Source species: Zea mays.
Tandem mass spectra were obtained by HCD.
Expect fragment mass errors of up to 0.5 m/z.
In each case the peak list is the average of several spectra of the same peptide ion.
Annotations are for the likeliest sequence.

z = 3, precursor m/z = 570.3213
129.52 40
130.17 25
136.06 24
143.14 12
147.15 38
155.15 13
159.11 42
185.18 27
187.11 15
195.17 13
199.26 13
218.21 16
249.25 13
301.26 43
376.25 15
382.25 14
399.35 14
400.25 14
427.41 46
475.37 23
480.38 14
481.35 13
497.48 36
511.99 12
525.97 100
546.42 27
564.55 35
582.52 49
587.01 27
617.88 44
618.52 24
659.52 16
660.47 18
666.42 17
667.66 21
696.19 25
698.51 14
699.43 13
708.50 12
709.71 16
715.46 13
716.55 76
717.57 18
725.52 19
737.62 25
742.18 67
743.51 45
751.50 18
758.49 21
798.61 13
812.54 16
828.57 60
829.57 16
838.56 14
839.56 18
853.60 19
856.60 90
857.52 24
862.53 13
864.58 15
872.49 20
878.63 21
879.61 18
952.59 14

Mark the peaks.
y1-NH3 (130.17) | y1 (147.15) | imm W (159.11) | y2 (218.21) | y3-H2O (301.26) | y4 (376.25) | b3 (399.35) | y9 2+ (427.41) | y5 (475.37) | b8 2+ (497.48) | b9 2+ (525.97) | y6 (546.42) | precursor-H2O 3+ (564.55) | b10 2+ (582.52) | b11 2+ (617.88) | y7 (659.52) | b12 2+ (667.66) | b13 2+ (696.19) | a6 (715.46) | y8 (716.55) | y8 isotope (717.57) | b14-H2O 2+ (737.62) | b6 (743.51) | a7 (828.57) | b7-H2O (838.56) | b7-NH3 (839.56) | y9 (853.60) | b7 (856.60) | b7 isotope (857.52)

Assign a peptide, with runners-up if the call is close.
RLEWGTLHGIAVGTAK
Estimated confidence: 0.99

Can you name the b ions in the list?
b3, b6, b7, b8, b9, b10, b11, b12 and b13.

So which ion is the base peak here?
The annotation at m/z 525.97 is b9 2+, which stands for the first 9 residues (RLEWGTLHG), charge 2+.

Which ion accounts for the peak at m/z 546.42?
Peak m/z 546.42 -> y6: the last 6 residues (AVGTAK), charge 1+.